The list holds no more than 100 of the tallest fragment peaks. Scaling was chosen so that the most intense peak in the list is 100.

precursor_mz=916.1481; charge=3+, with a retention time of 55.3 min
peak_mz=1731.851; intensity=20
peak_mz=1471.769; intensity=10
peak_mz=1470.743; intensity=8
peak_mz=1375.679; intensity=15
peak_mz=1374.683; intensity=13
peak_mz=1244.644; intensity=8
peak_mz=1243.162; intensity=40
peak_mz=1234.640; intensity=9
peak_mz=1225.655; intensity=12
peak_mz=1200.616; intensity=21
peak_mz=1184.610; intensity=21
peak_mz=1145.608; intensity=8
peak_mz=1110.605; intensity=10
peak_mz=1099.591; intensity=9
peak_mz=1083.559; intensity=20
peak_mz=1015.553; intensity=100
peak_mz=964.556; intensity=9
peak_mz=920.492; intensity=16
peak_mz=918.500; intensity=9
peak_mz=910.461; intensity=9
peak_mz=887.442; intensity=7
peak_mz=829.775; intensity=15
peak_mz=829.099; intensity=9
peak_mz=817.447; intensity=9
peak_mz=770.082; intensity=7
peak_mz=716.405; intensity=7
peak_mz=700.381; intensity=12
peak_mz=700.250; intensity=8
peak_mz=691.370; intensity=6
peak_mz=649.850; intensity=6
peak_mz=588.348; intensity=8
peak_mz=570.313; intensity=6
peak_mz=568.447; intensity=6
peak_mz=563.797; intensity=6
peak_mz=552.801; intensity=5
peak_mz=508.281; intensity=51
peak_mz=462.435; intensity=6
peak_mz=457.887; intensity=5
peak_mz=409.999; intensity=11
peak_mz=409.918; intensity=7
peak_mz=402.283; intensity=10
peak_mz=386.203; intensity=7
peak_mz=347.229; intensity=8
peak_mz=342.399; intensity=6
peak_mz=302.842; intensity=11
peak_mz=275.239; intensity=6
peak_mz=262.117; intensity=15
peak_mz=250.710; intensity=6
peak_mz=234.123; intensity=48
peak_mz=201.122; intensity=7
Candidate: NFPVGQRVLVDSSFGQPTTQGEVRK
Confidence: 90%
Molecular formula: C120H192N36O38 | Error: +1.0 ppm | Bond coverage: 10 of 24 | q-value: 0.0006 | Source protein: Cleavage and polyadenylation specificity factor subunit 1 (Cpsf1, Q9EPU4) | Protein positions: 808-832 | Precursor neutral mass: 2745.422 Da
Explained peaks: 234.123 -> a2 | 262.117 -> b2 | 402.283 -> y3 | 508.281 -> y9^2 | 563.797 -> y10-17^2 | 588.348 -> y5 | 691.370 -> b13-18^2 | 700.381 -> b13^2 | 716.405 -> y6 | 817.447 -> y7 | 910.461 -> prec-17^3 | 918.500 -> y8 | 1015.553 -> y9 | 1200.616 -> y11 | 1225.655 -> b11 | 1234.640 -> y23-17^2 | 1243.162 -> y23^2 | 1731.851 -> b16

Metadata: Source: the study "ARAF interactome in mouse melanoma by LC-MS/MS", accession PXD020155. The sample is from Mus musculus. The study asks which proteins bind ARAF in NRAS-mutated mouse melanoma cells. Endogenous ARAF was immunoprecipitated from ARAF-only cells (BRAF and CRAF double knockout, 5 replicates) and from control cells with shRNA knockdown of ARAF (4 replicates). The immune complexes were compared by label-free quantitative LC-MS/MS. Experimental condition: strain: NRAS-mutated mouse melanoma cells; material: cultured melanoma cells; medium: HAM F-12 with 10% fetal bovine serum; extract: anti-ARAF immunoprecipitation, on-bead tryptic digest. The proteins were cleaved with trypsin. Fragmentation by HCD; spectra measured on Q Exactive HF-X.